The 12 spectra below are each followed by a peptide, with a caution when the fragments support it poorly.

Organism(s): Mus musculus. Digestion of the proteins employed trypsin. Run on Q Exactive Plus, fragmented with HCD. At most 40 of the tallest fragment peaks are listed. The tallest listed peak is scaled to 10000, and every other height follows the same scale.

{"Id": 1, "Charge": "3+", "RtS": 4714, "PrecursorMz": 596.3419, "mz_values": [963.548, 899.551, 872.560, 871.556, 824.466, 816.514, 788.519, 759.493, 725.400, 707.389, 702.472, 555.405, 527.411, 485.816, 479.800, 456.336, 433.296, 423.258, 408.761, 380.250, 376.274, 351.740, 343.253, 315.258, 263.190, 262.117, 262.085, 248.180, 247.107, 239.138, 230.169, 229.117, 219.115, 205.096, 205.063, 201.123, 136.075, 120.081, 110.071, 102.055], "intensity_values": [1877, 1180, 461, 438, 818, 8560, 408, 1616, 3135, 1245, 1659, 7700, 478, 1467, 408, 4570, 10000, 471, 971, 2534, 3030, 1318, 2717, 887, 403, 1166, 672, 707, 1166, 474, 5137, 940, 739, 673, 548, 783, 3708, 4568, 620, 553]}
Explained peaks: immonium E at 102.055; immonium F at 120.081; immonium Y at 136.075; int. VE-CO at 201.123; int. GM[Oxidation] at 205.063; int. FG at 205.096; int. VE at 229.117; whole tag at 230.169; int. GGM[Oxidation] at 262.085; int. FGG at 262.117; a1 at 315.258; b1 at 343.253; y1 at 376.274; y2 at 433.296; b2 at 456.336; a3 at 527.411; b3 at 555.405; b4 at 702.472; y4-H2O at 707.389; y4 at 725.400; b5 at 759.493; a6 at 788.519; b6 at 816.514; y5 at 824.466; b7-CH4SO at 899.551; b7 at 963.548
Putative peptide: [TMT6plex]-LLVFGGM[Oxidation]VEYGK[TMT6plex] [99%]
Backbone bonds with an ion: 10 of 11 | Neutral mass: 1786.004 Da

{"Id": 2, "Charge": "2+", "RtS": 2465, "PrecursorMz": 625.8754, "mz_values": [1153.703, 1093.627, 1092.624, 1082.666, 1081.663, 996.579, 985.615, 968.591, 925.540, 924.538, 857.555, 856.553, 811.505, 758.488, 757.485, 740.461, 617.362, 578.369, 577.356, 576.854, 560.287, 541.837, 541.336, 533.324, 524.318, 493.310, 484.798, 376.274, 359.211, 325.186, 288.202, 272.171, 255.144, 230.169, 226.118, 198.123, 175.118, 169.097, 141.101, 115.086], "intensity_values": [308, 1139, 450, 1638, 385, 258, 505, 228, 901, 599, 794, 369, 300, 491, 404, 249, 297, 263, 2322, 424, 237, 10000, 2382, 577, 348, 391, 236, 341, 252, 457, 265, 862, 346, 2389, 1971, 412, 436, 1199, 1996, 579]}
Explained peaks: whole tag at 230.169; b1 at 359.211; y1 at 376.274; b3 at 560.287; y3 at 578.369; p-NH3++ at 617.362
Putative peptide: [TMT6plex]-ENSITTK[TMT6plex] [65%]; [TMT6plex]-PGRLSAAPPR [20%]; anything else [15%]
More than one peptide fits the precursor and some of the fragments.
Neutral mass: 1249.736 Da

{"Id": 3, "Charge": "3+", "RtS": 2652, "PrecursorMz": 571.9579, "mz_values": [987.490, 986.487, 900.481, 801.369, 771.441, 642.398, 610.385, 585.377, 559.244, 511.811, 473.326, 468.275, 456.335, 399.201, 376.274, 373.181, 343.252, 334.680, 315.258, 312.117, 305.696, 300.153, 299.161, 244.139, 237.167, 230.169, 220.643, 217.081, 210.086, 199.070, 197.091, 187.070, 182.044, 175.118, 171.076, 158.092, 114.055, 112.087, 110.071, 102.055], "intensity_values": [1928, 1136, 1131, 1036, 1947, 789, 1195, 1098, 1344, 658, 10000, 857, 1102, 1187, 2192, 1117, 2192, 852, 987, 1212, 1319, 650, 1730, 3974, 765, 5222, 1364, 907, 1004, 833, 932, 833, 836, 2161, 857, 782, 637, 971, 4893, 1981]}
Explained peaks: immonium E at 102.055; immonium H at 110.071; b1 at 114.055; b2-H2O at 197.091; whole tag at 230.169; y2++ at 237.167; int. GEL at 300.153; y3++ at 305.696; b3-H2O at 312.117; y1 at 376.274; y2 at 473.326; y7++ at 511.811; y3 at 610.385
Putative peptide: [Acetyl]-ATDM[Oxidation]SQGELIHPK[TMT6plex] [90%]
Backbone bonds with an ion: 5 of 12 | Neutral mass: 1712.852 Da

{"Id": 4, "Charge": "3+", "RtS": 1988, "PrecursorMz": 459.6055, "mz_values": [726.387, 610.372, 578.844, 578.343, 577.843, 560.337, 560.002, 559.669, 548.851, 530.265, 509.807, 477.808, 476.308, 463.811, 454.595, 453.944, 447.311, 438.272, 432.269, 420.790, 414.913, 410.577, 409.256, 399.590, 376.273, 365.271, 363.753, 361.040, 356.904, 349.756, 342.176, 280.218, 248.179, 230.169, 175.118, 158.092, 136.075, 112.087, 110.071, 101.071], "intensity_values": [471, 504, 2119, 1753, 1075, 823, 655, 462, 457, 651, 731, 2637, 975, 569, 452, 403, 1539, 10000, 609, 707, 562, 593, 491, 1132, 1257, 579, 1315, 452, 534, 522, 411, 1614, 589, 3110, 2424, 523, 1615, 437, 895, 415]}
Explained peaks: immonium R-NH3 at 112.087; y1-NH3 at 158.092; y1 at 175.118; whole tag at 230.169; y3-NH3 at 342.176; p-CH4SO+++ at 438.272; b5++ at 509.807; y5 at 530.265; y7-CH4SO at 726.387
Putative peptide: [TMT6plex]-K[TMT6plex]M[Oxidation]LGNPSR [90%]
Backbone bonds with an ion: 3 of 7 | Neutral mass: 1375.795 Da

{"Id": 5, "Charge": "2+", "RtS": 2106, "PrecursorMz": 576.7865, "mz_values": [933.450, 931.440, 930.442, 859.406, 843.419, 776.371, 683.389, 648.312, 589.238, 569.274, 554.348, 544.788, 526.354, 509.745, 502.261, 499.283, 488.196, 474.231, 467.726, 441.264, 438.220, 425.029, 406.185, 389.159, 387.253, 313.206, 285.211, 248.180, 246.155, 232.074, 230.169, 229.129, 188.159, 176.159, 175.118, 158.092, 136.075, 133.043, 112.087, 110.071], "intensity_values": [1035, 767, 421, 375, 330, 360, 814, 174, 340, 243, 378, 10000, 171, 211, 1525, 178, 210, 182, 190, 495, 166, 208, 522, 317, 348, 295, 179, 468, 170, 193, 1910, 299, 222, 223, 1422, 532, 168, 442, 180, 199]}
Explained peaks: immonium R-NH3 at 112.087; immonium C(cam) at 133.043; y1-NH3 at 158.092; y1 at 175.118; y2-NH3 at 229.129; whole tag at 230.169; y2 at 246.155; y3-NH3 at 389.159; y3 at 406.185; b2-CH4SO at 441.264; p-CH4SO++ at 544.788; b3-CH4SO at 554.348; y5 at 648.312; b4-CH4SO at 683.389; y6 at 776.371; b5-CH4SO at 843.419
Putative peptide: [TMT6plex]-M[Oxidation]QLEC[Carbamidomethyl]AR [90%]
Backbone bonds with an ion: 5 of 6 | Neutral mass: 1151.558 Da

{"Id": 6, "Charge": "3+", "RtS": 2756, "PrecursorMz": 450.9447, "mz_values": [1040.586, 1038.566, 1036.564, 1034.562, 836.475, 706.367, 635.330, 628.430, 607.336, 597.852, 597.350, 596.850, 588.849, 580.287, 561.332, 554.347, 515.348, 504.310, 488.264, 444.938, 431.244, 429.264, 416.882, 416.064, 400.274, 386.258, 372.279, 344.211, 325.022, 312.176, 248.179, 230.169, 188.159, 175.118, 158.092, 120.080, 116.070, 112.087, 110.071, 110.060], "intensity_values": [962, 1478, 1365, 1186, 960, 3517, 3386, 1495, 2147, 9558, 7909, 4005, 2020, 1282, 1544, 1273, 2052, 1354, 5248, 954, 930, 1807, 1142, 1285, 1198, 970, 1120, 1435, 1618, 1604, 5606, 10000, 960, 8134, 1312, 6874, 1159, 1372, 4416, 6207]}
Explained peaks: immonium R-NH3 at 112.087; immonium F at 120.080; y1-NH3 at 158.092; y1 at 175.118; whole tag at 230.169; b1 at 344.211; b2 at 431.244; p-H2O+++ at 444.938; b3 at 488.264; y7++ at 504.310; y2-NH3 at 515.348; a4 at 607.336; y3-NH3 at 628.430; b4 at 635.330; b5 at 706.367
Putative peptide: [TMT6plex]-NSGFALK[TMT6plex]R [99%]
Backbone bonds with an ion: 6 of 7 | Neutral mass: 1349.812 Da

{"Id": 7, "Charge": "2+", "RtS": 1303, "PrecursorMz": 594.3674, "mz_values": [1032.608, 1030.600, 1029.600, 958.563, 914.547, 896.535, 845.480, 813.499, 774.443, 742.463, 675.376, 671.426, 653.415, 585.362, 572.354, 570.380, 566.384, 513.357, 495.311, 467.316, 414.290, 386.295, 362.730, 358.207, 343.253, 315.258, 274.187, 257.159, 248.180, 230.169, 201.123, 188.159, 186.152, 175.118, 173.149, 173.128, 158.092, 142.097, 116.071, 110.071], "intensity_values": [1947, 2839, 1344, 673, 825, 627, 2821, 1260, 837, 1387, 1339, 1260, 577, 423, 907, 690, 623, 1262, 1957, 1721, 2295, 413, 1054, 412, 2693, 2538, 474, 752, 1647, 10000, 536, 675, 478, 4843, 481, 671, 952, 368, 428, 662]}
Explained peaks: y1-NH3 at 158.092; int. TV-CO at 173.128; y1 at 175.118; int. TV at 201.123; whole tag at 230.169; y2-NH3 at 257.159; y2 at 274.187; a1 at 315.258; b1 at 343.253; y3-NH3 at 358.207; a2 at 386.295; b2 at 414.290; b3 at 513.357; b4 at 570.380; p-H2O++ at 585.362; b5-H2O at 653.415; b5 at 671.426; y7 at 675.376; b6 at 742.463; y8 at 774.443; b7 at 813.499; y9 at 845.480; b8-H2O at 896.535; b8 at 914.547
Putative peptide: [TMT6plex]-IAVGTAATVR [99%]
Backbone bonds with an ion: 9 of 9 | Neutral mass: 1186.720 Da

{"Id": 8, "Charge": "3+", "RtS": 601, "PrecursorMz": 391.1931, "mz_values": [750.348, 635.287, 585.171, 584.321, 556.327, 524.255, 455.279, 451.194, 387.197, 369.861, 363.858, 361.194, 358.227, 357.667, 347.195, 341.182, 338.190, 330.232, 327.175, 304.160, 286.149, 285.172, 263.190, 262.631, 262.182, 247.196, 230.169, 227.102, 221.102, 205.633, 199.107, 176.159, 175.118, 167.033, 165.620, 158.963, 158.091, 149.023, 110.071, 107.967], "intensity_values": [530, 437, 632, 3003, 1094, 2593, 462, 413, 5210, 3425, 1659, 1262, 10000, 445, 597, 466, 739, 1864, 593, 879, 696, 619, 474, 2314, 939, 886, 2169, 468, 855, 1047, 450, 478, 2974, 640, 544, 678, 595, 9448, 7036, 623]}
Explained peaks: immonium H at 110.071; y1-NH3 at 158.091; y1 at 175.118; int. PE-CO at 199.107; int. PE at 227.102; whole tag at 230.169; y2-H2O at 286.149; y2 at 304.160; a1 at 330.232; b1 at 358.227; b4++ at 361.194; p-CH4SO+++ at 369.861; y3-CH4SO at 387.197; y3 at 451.194; b2 at 455.279; y4-CH4SO at 524.255; a3 at 556.327; b3 at 584.321; y6-CH4SO at 750.348
Putative peptide: [TMT6plex]-QPEHM[Oxidation]ER [99%]
Backbone bonds with an ion: 6 of 6 | Neutral mass: 1170.557 Da

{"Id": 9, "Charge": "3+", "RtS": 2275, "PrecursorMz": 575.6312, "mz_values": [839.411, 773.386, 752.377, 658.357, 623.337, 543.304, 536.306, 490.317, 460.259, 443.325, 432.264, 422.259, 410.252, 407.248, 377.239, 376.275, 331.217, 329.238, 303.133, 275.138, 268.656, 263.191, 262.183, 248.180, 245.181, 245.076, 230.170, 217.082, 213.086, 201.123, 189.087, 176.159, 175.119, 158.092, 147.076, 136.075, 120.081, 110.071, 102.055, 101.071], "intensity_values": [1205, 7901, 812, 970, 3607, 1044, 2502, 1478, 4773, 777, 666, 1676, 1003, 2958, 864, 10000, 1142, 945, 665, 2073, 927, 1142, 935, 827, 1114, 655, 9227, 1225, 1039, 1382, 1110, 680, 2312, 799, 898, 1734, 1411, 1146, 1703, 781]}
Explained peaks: immonium E at 102.055; int. TD-CO at 189.087; int. IS at 201.123; int. TD at 217.082; whole tag at 230.170; y2++ at 268.656; b1 at 331.217; y1 at 376.275; a2 at 432.264; b2 at 460.259; y2 at 536.306; y3 at 623.337; b4 at 658.357; y4 at 752.377; b5 at 773.386; y5 at 839.411
Putative peptide: [TMT6plex]-TEPTDISESC[Carbamidomethyl]K[TMT6plex] [99%]
Backbone bonds with an ion: 9 of 10 | Neutral mass: 1723.872 Da

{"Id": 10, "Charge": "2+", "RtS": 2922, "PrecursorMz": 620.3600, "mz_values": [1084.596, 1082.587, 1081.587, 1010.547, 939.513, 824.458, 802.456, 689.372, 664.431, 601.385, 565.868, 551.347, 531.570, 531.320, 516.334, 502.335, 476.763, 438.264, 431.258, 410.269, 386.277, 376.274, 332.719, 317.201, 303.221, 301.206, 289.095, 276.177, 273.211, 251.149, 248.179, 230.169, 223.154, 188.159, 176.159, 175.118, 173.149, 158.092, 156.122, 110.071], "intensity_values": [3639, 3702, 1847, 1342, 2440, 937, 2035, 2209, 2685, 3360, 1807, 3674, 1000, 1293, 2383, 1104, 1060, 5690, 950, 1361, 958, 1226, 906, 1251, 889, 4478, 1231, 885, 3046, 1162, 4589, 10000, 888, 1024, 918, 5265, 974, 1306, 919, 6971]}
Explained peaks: immonium H at 110.071; y1-NH3 at 158.092; y1 at 175.118; int. HL-CO at 223.154; whole tag at 230.169; int. HL at 251.149; a1 at 273.211; int. C[Carbamidomethyl]Q at 289.095; b1 at 301.206; b4++ at 332.719; a2 at 410.269; b2 at 438.264; b6++ at 476.763; b3 at 551.347; b4 at 664.431; y5 at 689.372; y6 at 802.456; b5 at 824.458; y7 at 939.513
Putative peptide: [TMT6plex]-AHLLC[Carbamidomethyl]QLR [99%]
Backbone bonds with an ion: 7 of 7 | Neutral mass: 1238.705 Da

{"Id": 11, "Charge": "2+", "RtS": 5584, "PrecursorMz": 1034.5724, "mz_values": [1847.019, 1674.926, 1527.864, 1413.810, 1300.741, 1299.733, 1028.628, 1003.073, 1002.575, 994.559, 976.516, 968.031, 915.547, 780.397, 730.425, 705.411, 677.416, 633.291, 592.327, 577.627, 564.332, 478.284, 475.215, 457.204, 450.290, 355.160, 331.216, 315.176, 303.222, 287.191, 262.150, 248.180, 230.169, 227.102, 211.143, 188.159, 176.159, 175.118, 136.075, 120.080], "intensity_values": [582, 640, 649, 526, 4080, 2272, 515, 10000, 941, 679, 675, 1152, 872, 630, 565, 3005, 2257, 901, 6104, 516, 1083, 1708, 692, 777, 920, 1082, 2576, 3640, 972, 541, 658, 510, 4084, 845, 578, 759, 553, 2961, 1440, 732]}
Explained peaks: immonium F at 120.080; immonium Y at 136.075; y1 at 175.118; whole tag at 230.169; a1 at 303.222; b1 at 331.216; a2 at 450.290; b2 at 478.284; a3 at 564.332; b3 at 592.327; a4 at 677.416; b4 at 705.411; y8 at 780.397; b6 at 915.547; y10-CH4SO at 976.516; p-CH4SO++ at 1002.575; b7 at 1028.628; y13-CH4SO at 1299.733
Putative peptide: [TMT6plex]-TFNLPLLM[Oxidation]LGGGGYTIR [99%]
Backbone bonds with an ion: 8 of 16 | Neutral mass: 2067.130 Da

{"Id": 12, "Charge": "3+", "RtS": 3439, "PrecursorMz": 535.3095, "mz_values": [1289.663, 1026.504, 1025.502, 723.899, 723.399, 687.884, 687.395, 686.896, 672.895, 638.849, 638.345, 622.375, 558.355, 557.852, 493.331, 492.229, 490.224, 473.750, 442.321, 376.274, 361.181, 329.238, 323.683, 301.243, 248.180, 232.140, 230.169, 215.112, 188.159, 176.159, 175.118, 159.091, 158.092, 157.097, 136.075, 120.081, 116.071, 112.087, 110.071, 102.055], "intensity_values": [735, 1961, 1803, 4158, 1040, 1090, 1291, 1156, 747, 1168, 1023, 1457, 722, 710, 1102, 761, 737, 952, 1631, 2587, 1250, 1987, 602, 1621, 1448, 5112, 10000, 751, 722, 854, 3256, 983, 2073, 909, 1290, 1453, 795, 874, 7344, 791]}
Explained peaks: immonium E at 102.055; immonium R-NH3 at 112.087; y1-NH3 at 158.092; immonium W at 159.091; y1 at 175.118; y2-NH3 at 215.112; whole tag at 230.169; y2 at 232.140; a1 at 301.243; b1 at 329.238; y3 at 361.181; b2 at 442.321; y4 at 490.224; b4++ at 493.331; b5++ at 557.852; b5++ isotope at 558.355; b6++ at 622.375; y8++ at 638.345; y8++ isotope at 638.849; b7++ at 686.896; b7++ isotope at 687.395
Putative peptide: [TMT6plex]-VLWK[TMT6plex]EEEGR [99%]
Backbone bonds with an ion: 7 of 8 | Neutral mass: 1602.907 Da